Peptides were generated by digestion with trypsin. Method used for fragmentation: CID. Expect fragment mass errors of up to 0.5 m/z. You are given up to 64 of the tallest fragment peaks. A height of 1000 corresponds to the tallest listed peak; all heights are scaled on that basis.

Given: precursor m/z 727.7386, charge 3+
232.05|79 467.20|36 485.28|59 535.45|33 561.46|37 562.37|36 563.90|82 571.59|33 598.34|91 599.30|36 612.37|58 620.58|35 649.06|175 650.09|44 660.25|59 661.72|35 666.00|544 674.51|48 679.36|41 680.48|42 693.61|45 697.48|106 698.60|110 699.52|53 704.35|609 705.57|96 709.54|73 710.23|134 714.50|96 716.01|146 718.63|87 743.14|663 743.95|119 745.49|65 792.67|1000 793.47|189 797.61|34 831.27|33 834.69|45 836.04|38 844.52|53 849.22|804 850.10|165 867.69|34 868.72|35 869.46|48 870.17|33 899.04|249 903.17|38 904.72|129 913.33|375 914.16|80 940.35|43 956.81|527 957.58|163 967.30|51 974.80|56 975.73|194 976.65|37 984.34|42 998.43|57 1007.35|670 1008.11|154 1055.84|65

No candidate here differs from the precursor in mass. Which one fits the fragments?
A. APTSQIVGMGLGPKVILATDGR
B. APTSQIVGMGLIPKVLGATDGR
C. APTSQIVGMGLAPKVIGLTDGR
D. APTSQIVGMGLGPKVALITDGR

It's D: APTSQIVGMGLGPKVALITDGR. Counting the matched b and y ions gives 21 for A, 17 for B, 18 for C and 23 for D.

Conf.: 99%
Explained peaks: 232.05 y2, 467.20 b5-H2O, 485.28 b5, 561.46 y5, 563.90 y11 2+, 598.34 b6, 599.30 b6 isotope, 620.58 y12 2+, 649.06 y13 2+, 674.51 y6, 679.36 b7-H2O, 697.48 b7, 704.35 y21 3+, 714.50 y14 2+, 743.14 y15 2+, 792.67 y16 2+, 844.52 y8, 849.22 y17 2+, 867.69 b18 2+, 913.33 y18 2+, 956.81 y19 2+, 975.73 b20 2+, 1007.35 y20 2+